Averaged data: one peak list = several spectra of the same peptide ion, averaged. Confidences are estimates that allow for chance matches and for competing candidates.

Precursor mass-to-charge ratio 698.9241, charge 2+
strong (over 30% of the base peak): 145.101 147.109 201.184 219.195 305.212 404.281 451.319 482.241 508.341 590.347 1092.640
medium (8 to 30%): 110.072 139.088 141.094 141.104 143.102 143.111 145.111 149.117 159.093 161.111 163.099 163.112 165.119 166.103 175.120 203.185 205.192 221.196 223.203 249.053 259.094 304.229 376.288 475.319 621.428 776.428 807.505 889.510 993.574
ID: [iTRAQ8plex]-VADWLGK[iTRAQ8plex]
How sure: almost certain, 99%
Chemical formula: C51[13C]14H105N15[15N]2O16
Bond coverage: 6 of 6
From protein: Homoserine kinase (thrB, P00547)
Fragment annotation: 159.093 is Imm-W; 305.212 is cleaved tag; 376.288 is a1; 404.281 is b1; 451.319 is y1; 475.319 is b2; 508.341 is y2; 590.347 is b3; 621.428 is y3; 776.428 is b4; 807.505 is y4; 889.510 is b5; 993.574 is y6

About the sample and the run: Sample organism: Escherichia coli. Fragmentation used: HCD.